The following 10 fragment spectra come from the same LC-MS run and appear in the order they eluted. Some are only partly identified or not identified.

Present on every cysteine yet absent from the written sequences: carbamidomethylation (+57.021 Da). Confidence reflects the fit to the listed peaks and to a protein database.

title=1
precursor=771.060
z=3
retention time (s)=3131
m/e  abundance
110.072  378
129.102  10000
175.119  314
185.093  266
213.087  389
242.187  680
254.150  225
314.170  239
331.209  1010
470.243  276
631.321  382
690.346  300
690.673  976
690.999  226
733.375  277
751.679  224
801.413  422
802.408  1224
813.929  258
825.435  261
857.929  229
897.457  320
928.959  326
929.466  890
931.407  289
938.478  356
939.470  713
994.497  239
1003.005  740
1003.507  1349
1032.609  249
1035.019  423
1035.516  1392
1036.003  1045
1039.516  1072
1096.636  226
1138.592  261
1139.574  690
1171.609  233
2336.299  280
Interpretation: IKPDGSSLM[+15.9949]NIVTHGIGEN[+0.9840]GVR
Confidence: low, 55%
Not ruled out: IKPDGSSLM[+15.9949]N[+0.9840]IVTHGIGENGVR - very low, 25%
The doubt is over which residue is modified.
Peak identities, assuming the first:
- 110.07: imm(H)
- 175.12: y1
- 242.19: b2
- 331.21: y3
- 470.24: y9 2+
- 690.67: y20 3+
- 733.38: y21 3+
- 802.41: y8
- 813.93: y15 2+
- 929.47: y18 2+
- 939.47: y9
- 1003.51: y20-CH4SO 2+
- 1035.52: y20 2+
- 1139.57: y11

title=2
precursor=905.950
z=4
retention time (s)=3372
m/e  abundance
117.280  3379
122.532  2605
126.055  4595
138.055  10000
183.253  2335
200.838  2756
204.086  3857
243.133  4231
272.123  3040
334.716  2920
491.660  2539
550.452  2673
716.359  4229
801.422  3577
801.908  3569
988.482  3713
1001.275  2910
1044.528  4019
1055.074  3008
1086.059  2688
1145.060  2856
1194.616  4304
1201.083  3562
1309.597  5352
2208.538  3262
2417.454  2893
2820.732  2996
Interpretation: IESSSPSVTEGQTLDLNCVVAGSAHAQVTWYRR with an M+2 precursor
Confidence: low, 55%
Not ruled out: IESSSPSVTEGQTLDLN[+0.9840]CVVAGSAHAQVTWYRR with an M+1 precursor - very low, 5%
The 1 Da shift has two readings: isotope or deamidation.
Peak identities, assuming the first:
- 243.13: b2
- 716.36: y12 2+
- 801.42: y14 2+
- 1044.53: y18 2+

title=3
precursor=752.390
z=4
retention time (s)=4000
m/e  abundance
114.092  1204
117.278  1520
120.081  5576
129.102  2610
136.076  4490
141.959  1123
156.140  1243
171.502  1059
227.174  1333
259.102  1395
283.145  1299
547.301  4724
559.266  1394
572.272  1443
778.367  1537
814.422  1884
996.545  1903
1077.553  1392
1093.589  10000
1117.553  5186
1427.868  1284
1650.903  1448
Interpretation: DGGYEKSPLLGIFYGSNLPPTIISHSNK with an M+2 precursor
Confidence: low, 55%
Not ruled out: none
Peak identities:
- 120.08: imm(F)
- 129.10: y1-H2O
- 136.08: imm(Y)
- 227.17: internal LL
- 259.10: internal GSN
- 547.30: y10 2+
- 572.27: y5
- 814.42: y15 2+
- 996.55: y9
- 1093.59: y10
- 1117.55: b11

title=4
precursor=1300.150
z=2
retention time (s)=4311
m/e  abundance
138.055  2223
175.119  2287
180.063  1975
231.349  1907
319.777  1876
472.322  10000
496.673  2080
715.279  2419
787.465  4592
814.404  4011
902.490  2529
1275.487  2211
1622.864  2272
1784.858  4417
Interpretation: GLAVDRSDGYVYWVDDSLDIIAR with an M+1 precursor
Confidence: low, 60%
Not ruled out: none
Peak identities:
- 175.12: y1
- 472.32: y4
- 787.47: y7
- 814.40: b8
- 902.49: y8

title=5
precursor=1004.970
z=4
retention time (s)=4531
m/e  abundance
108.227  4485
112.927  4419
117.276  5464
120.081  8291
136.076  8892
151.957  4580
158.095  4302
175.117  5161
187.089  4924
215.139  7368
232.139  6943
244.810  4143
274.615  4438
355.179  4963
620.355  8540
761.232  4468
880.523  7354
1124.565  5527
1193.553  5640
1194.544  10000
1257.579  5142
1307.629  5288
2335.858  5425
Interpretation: ITFTFFRLESMDNCPHEFLQVYDGDSSSAFQLGR with an M+2 precursor
Confidence: low, 60%
Not ruled out: none
Peak identities:
- 120.08: imm(F)
- 136.08: imm(Y)
- 158.10: y1-NH3
- 175.12: y1
- 215.14: b2
- 232.14: y2
- 620.36: y5
- 1193.55: b19 2+
- 1257.58: b20 2+

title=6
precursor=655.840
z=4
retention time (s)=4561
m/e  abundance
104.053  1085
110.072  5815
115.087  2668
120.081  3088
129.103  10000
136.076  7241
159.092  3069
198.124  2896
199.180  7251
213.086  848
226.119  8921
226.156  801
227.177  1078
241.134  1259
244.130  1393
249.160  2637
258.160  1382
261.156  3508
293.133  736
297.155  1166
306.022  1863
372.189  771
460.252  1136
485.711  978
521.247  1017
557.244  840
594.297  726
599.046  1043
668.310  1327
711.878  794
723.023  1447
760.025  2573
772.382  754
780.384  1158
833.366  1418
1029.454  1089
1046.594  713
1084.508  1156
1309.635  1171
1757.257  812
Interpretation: LLPQAEMFEHLSGKLQQFMENK with an M+2 precursor
Confidence: fairly high, 85%
Not ruled out: none
Peak identities:
- 104.05: imm(M)
- 110.07: imm(H)
- 120.08: imm(F)
- 129.10: y1-H2O
- 199.18: a2
- 227.18: b2
- 244.13: y2-NH3
- 261.16: y2
- 297.16: internal PQA
- 372.19: y3-H2O
- 521.25: y4
- 557.24: internal PQAEM
- 668.31: y5
- 711.88: y12 2+
- 723.02: y18 3+

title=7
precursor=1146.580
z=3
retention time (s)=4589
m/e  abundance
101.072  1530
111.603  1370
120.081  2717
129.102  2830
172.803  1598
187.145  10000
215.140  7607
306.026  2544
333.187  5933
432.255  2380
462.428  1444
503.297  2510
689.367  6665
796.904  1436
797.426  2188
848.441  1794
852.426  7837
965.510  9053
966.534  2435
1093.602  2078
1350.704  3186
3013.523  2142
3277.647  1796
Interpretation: TLFTGNLEHLECVTLDIEEQKLYWAVTGR with an M+2 precursor
Confidence: medium, 65%
Not ruled out: TLFTGN[+0.9840]LEHLECVTLDIEEQKLYWAVTGR with an M+1 precursor - very low, 20%
The 1 Da shift has two readings: isotope or deamidation.
Peak identities, assuming the first:
- 101.07: imm(Q)
- 120.08: imm(F)
- 187.15: a2
- 215.14: b2
- 333.19: y3
- 432.26: y4
- 503.30: y5
- 689.37: y6
- 796.90: y13 2+
- 852.43: y7
- 965.51: y8
- 1093.60: y9
- 1350.70: y11

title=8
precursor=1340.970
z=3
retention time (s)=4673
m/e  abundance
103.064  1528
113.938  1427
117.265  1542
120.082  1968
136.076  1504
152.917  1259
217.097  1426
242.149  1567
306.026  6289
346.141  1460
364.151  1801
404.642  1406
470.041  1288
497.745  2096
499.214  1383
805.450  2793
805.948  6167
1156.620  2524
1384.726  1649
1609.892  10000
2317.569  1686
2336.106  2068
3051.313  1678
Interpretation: FSEYLQDEEYIQAVDYDWDPKDIGLSVVYYTVR with an M+2 precursor
Confidence: low, 55%
Not ruled out: none
Peak identities:
- 120.08: imm(F)
- 136.08: imm(Y)
- 217.10: b2-H2O
- 242.15: internal LQ
- 346.14: b3-H2O
- 364.15: b3
- 805.45: y14 2+
- 805.95: y14 2+ 13C
- 1156.62: y10
- 1384.73: y12
- 1609.89: y14

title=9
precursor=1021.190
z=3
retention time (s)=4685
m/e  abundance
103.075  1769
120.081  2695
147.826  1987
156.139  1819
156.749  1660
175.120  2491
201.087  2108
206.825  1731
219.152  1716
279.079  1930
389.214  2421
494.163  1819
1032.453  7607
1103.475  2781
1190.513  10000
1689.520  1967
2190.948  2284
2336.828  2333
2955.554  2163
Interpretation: EALGGINELKVFVDLASISAGENDIDVDR with an M+2 precursor
Confidence: low, 50%
Not ruled out: EALGGIN[+0.9840]ELKVFVDLASISAGENDIDVDR with an M+1 precursor - very low, 10%
The 1 Da shift has two readings: isotope or deamidation.
Peak identities, assuming the first:
- 120.08: imm(F)
- 175.12: y1
- 201.09: b2
- 389.21: y3
- 1032.45: y9
- 1103.48: y10
- 1190.51: y11

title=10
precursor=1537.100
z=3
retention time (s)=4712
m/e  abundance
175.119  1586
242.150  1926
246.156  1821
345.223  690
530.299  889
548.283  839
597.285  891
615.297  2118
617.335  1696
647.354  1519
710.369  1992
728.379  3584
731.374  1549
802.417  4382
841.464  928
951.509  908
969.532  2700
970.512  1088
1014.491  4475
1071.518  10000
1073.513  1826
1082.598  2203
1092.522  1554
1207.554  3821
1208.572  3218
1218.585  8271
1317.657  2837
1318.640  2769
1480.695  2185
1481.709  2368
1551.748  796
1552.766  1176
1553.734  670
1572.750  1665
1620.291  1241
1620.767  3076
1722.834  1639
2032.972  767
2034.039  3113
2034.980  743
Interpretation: no reliable match

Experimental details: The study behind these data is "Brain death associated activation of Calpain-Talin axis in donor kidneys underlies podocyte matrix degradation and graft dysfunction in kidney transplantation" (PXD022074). This one is from Homo sapiens. Recorded for this sample: run type: fraction series; material: kidney cortex biopsy, pooled; fraction: gel slice 01. Cleavage enzyme: trypsin. Spectrometer: Q Exactive HF.